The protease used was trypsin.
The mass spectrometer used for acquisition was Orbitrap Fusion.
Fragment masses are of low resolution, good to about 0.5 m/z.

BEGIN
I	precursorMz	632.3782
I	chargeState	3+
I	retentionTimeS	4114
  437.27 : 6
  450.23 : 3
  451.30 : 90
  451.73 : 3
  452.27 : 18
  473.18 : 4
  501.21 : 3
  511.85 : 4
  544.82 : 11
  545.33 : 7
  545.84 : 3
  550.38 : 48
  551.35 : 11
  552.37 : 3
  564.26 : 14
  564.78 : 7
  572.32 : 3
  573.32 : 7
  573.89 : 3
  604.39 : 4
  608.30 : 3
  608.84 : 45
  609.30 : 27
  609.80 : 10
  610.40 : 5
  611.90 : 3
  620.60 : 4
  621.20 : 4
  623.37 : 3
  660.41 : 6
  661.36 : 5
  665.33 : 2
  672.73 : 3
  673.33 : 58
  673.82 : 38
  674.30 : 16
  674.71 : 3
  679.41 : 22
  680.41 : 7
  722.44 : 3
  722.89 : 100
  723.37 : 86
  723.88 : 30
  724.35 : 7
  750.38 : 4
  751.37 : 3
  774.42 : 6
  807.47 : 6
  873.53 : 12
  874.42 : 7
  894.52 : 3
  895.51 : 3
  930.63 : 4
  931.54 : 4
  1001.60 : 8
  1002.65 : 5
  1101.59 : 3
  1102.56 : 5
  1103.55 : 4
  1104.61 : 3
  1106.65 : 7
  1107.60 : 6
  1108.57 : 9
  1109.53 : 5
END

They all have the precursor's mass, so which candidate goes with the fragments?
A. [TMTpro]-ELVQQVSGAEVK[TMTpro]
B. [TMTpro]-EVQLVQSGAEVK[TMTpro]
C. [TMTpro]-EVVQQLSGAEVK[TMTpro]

B fits best.

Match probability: 99%
Ion assignments: b11²⁺ at 722.89, y1 at 451.30, b10²⁺ at 673.33, y2 at 550.38, b9²⁺ at 608.84, y3 at 679.41, b8-H2O²⁺ at 564.26, b5 at 873.53, y2 M+1 at 551.35, b7²⁺ at 544.82, b6 at 1001.60, b5 M+1 at 874.42, y3 M+1 at 680.41, b8²⁺ at 573.32, y5 at 807.47, b4 at 774.42, b6 M+1 at 1002.65, y4 at 750.38, y7²⁺ at 511.85, y6 at 894.52